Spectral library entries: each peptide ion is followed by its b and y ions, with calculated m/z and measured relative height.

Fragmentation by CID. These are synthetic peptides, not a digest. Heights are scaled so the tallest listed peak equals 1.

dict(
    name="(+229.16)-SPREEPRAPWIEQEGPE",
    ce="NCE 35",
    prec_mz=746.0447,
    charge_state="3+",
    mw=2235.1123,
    peakList=[(245.113,0.13,"y2"),(285.682,0.06,"b3^2"),(302.135,0.07,"y3"),(317.202,0.03,"b1"),(350.203,0.10,"b4^2"),(414.724,0.60,"b5^2"),(431.177,0.03,"y4"),(463.251,0.01,"b6^2"),(541.301,0.18,"b7^2"),(559.236,0.06,"y5"),(570.356,0.01,"b3"),(576.820,0.07,"b8^2"),(625.346,0.02,"b9^2"),(656.320,0.03,"y11^2"),(688.278,0.08,"y6"),(699.399,0.07,"b4"),(704.846,0.14,"y12^2"),(718.386,0.17,"b10^2"),(774.928,0.14,"b11^2"),(801.362,0.02,"y7"),(828.441,0.17,"b5"),(833.889,0.01,"y14^2"),(839.449,0.70,"b12^2"),(903.478,0.23,"b13^2"),(911.940,0.02,"y15^2"),(925.494,0.01,"b6"),(960.466,0.18,"y16^2"),(968.000,0.64,"b14^2"),(987.442,0.21,"y8"),(996.510,1.00,"b15^2"),(1081.595,0.01,"b7"),(1084.495,0.03,"y9"),(1155.532,0.02,"y10"),(1408.686,0.21,"y12")]
)

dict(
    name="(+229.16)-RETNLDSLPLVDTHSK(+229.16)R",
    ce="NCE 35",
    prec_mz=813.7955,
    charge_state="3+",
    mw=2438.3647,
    peakList=[(310.208,0.01,"y3^2"),(378.738,0.06,"y4^2"),(386.271,0.06,"b1"),(429.261,0.69,"y5^2"),(479.761,0.18,"b6^2"),(486.775,0.05,"y6^2"),(515.314,0.05,"b2"),(523.277,0.11,"b7^2"),(532.377,0.01,"y2"),(536.309,0.03,"y7^2"),(579.819,0.14,"b8^2"),(619.409,0.08,"y3"),(628.346,0.10,"b9^2"),(641.377,0.40,"y9^2"),(684.888,0.15,"b10^2"),(697.919,0.04,"y10^2"),(730.405,0.04,"b4"),(734.422,0.07,"b11^2"),(741.435,1.00,"y11^2"),(756.468,0.18,"y4"),(791.936,0.16,"b12^2"),(798.949,0.18,"y12^2"),(842.459,0.01,"b13^2"),(843.489,0.03,"b5"),(855.491,0.02,"y13^2"),(857.515,0.11,"y5"),(910.989,0.04,"b14^2"),(912.512,0.04,"y14^2"),(954.505,0.04,"b15^2"),(958.516,0.58,"b6"),(963.036,0.03,"y15^2"),(972.542,0.11,"y6"),(1027.558,0.14,"y16^2"),(1045.548,0.05,"b7"),(1071.611,0.06,"y7"),(1133.134,0.18,"b16^2"),(1158.632,0.13,"b8"),(1184.695,0.02,"y8"),(1281.748,0.14,"y9"),(1368.768,0.01,"b10"),(1467.837,0.01,"b11"),(1481.864,0.02,"y11"),(1582.864,0.29,"b12")]
)

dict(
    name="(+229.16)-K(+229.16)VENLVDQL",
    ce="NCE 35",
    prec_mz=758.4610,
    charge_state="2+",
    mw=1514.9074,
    peakList=[(521.837,0.17,"b5^2"),(571.371,0.21,"b6^2"),(587.340,0.03,"y5"),(628.884,1.00,"b7^2"),(686.497,0.01,"b2"),(692.914,0.25,"b8^2"),(701.383,0.03,"y6"),(815.539,0.03,"b3"),(929.494,0.02,"y8"),(1042.666,0.03,"b5"),(1141.734,0.06,"b6"),(1256.761,0.04,"b7")]
)

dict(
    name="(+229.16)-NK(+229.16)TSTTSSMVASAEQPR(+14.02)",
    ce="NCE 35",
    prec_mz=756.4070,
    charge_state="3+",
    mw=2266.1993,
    peakList=[(272.148,0.01,"y4^2"),(286.187,0.05,"y2"),(344.213,0.01,"b1"),(386.701,0.01,"y7^2"),(401.763,0.04,"b3^2"),(414.246,0.12,"y3"),(436.235,0.01,"y8^2"),(445.279,0.07,"b4^2"),(495.803,0.13,"b5^2"),(501.755,0.02,"y9^2"),(543.289,0.14,"y4"),(545.271,0.01,"y10^2"),(546.327,0.17,"b6^2"),(589.843,0.29,"b7^2"),(614.326,0.21,"y5"),(633.359,0.76,"b8^2"),(639.311,0.03,"y12^2"),(689.835,0.45,"y13^2"),(698.879,1.00,"b9^2"),(701.471,0.42,"b2"),(733.351,0.13,"y14^2"),(748.413,0.47,"b10^2"),(772.395,0.66,"y7"),(783.932,0.49,"b11^2"),(802.519,0.02,"b3"),(827.448,0.26,"b12^2"),(862.966,0.10,"b13^2"),(871.463,0.38,"y8"),(889.551,0.03,"b4"),(927.488,0.32,"b14^2"),(962.504,0.04,"y16^2"),(990.598,0.02,"b5"),(991.517,0.19,"b15^2"),(1002.504,0.16,"y9"),(1040.043,0.10,"b16^2"),(1089.536,0.12,"y10"),(1091.646,0.03,"b6"),(1176.568,0.10,"y11"),(1178.678,0.02,"b7"),(1265.710,0.02,"b8"),(1277.615,0.02,"y12"),(1378.663,0.02,"y13"),(1465.695,0.02,"y14"),(1566.856,0.02,"b11")]
)

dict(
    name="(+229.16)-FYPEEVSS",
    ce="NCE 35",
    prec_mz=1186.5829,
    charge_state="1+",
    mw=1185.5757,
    peakList=[(377.239,0.16,"b1"),(540.302,0.65,"b2"),(637.355,0.01,"b3"),(647.288,0.06,"y6"),(766.397,0.25,"b4"),(810.352,0.16,"y7"),(895.440,1.00,"b5"),(994.508,0.98,"b6"),(1081.540,0.49,"b7")]
)

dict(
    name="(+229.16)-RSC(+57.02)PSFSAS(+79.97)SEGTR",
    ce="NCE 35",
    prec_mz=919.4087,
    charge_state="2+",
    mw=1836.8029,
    peakList=[(333.188,0.67,"y3"),(386.271,0.31,"b1"),(437.669,0.05,"y8^2"),(462.231,0.04,"y4"),(473.303,0.39,"b2"),(511.203,0.02,"y9^2"),(549.263,0.86,"y5"),(561.782,0.04,"b8^2"),(603.245,0.03,"y11^2"),(633.334,0.62,"b3"),(645.281,0.05,"b9^2"),(683.261,0.03,"y12^2"),(716.261,0.12,"y6"),(730.387,0.16,"b4"),(753.318,0.05,"b11^2"),(781.829,0.23,"b12^2"),(787.298,0.22,"y7"),(817.419,0.39,"b5"),(832.353,0.21,"b13^2"),(874.330,1.00,"y8"),(964.487,0.34,"b6"),(1021.399,0.13,"y9"),(1051.519,0.07,"b7"),(1108.431,0.33,"y10"),(1122.556,0.38,"b8"),(1205.483,0.66,"y11"),(1289.555,0.10,"b9"),(1365.514,0.24,"y12"),(1376.587,0.06,"b10"),(1452.546,0.36,"y13"),(1505.629,0.58,"b11"),(1663.698,0.07,"b13")]
)

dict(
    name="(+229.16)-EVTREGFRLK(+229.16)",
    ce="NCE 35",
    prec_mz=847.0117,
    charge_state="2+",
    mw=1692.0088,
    peakList=[(359.213,0.09,"b1"),(376.276,0.21,"y1"),(425.279,0.02,"y5^2"),(458.281,0.06,"b2"),(489.360,0.17,"y2"),(489.800,0.03,"y6^2"),(559.329,0.05,"b3"),(602.835,0.17,"b8^2"),(618.375,0.05,"y8^2"),(645.461,0.12,"y3"),(659.377,0.35,"b9^2"),(667.909,1.00,"y9^2"),(715.430,0.22,"b4"),(792.529,0.08,"y4"),(849.551,0.12,"y5"),(901.494,0.02,"b6"),(978.593,0.18,"y6"),(1048.562,0.04,"b7"),(1134.694,0.02,"y7"),(1204.664,0.08,"b8"),(1235.742,0.03,"y8"),(1317.748,0.06,"b9"),(1334.811,0.03,"y9")]
)

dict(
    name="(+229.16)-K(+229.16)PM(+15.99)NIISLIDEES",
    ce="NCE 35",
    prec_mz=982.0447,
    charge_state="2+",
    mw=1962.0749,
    peakList=[(586.367,0.25,"b6^2"),(587.428,0.42,"b1"),(592.246,0.02,"y5"),(629.883,0.29,"b7^2"),(684.481,0.01,"b2"),(686.425,0.41,"b8^2"),(705.330,0.01,"y6"),(742.967,0.35,"b9^2"),(792.362,0.06,"y7"),(800.481,1.00,"b10^2"),(831.516,0.04,"b3"),(865.002,0.52,"b11^2"),(905.446,0.05,"y8"),(929.523,1.00,"b12^2"),(945.559,0.08,"b4"),(1058.643,0.07,"b5"),(1171.727,0.16,"b6"),(1258.759,0.05,"b7"),(1371.843,0.05,"b8"),(1376.661,0.10,"y12"),(1484.927,0.01,"b9")]
)

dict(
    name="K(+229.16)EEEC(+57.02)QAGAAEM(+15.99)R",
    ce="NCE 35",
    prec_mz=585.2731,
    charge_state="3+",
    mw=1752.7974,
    peakList=[(175.119,0.03,"y1"),(226.102,0.02,"y3^2"),(244.158,0.01,"b2^2"),(322.154,0.08,"y2"),(361.169,0.01,"y7^2"),(373.200,0.06,"b4^2"),(425.198,0.03,"y8^2"),(451.197,0.18,"y3"),(453.215,0.13,"b5^2"),(487.308,0.04,"b2"),(505.213,0.13,"y9^2"),(517.245,0.22,"b6^2"),(522.234,0.32,"y4"),(552.763,1.00,"b7^2"),(569.734,0.08,"y10^2"),(593.271,0.08,"y5"),(616.793,0.52,"b9^2"),(634.256,0.01,"y11^2"),(650.293,0.54,"y6"),(652.311,0.30,"b10^2"),(716.832,0.12,"b11^2"),(721.330,0.19,"y7"),(745.393,0.08,"b4"),(790.350,0.15,"b12^2"),(849.388,0.04,"y8"),(905.424,0.02,"b5")]
)

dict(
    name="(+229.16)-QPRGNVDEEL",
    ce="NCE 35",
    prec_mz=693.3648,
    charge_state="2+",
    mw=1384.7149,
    peakList=[(358.229,0.08,"b1"),(391.727,0.02,"b5^2"),(441.261,0.02,"b6^2"),(498.775,1.00,"b7^2"),(563.296,0.17,"b8^2"),(611.383,0.02,"b3"),(627.817,0.41,"b9^2"),(881.515,0.01,"b6"),(996.542,0.02,"b7"),(1028.501,0.14,"y9"),(1125.585,0.01,"b8")]
)

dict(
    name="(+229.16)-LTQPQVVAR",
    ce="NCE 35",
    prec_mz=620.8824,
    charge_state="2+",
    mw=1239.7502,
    peakList=[(175.119,0.03,"y1"),(246.156,0.03,"y2"),(335.206,0.01,"y6^2"),(343.254,0.46,"b1"),(345.224,0.04,"y3"),(399.235,0.16,"y7^2"),(444.293,0.25,"y4"),(572.352,0.95,"y5"),(669.404,0.73,"y6"),(797.463,0.55,"y7"),(896.540,0.33,"b6"),(898.510,1.00,"y8"),(995.609,0.25,"b7"),(1066.646,0.30,"b8")]
)

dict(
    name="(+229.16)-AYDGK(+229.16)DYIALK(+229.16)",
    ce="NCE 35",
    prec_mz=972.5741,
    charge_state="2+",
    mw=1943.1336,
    peakList=[(301.207,0.02,"b1"),(376.276,0.51,"y1"),(464.271,0.04,"b2"),(476.289,0.08,"y6^2"),(489.360,0.21,"y2"),(497.292,0.02,"b5^2"),(554.806,0.09,"b6^2"),(560.397,0.13,"y3"),(579.298,0.40,"b3"),(636.319,0.07,"b4"),(654.918,0.02,"y7^2"),(673.481,0.05,"y4"),(683.429,1.00,"y8^2"),(692.879,0.04,"b8^2"),(728.398,0.12,"b9^2"),(740.942,0.03,"y9^2"),(784.940,0.10,"b10^2"),(822.474,0.10,"y10^2"),(836.544,0.43,"y5"),(951.571,0.38,"y6"),(993.577,0.03,"b5"),(1108.604,0.36,"b6"),(1271.667,0.06,"b7"),(1308.829,0.01,"y7"),(1365.851,0.34,"y8"),(1384.751,0.08,"b8"),(1455.788,0.13,"b9"),(1480.878,0.03,"y9"),(1568.872,0.10,"b10"),(1643.941,0.02,"y10")]
)